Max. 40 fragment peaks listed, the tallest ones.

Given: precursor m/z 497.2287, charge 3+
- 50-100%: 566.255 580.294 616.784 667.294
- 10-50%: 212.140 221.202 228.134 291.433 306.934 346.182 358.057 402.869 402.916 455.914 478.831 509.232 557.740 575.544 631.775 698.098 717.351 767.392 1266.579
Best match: GVAMNANDHPHGGGR (confidence 0.99)
Modifications: none
Elemental formula: C59H92N24O20S
Backbone bonds with an ion: 7 of 14
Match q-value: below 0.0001
Taxon: Chaetomium thermophilum
Neutral mass: 1488.664 Da
Ions assigned: 228.134 [b3], 346.182 [y4], 509.232 [y10^2+], 557.740 [y11-NH3^2+], 566.255 [y11^2+], 580.294 [y6], 631.775 [y12^2+], 667.294 [y13^2+], 717.351 [y7]

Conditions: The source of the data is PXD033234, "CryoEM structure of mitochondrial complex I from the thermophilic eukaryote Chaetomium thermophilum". Sampled organism(s): Thermochaetoides thermophila. Conditions of this sample: material: purified mitochondrial complex I. Protease used: trypsin. The peptide ions were fragmented by HCD; the mass spectrometer was Orbitrap Fusion Lumos.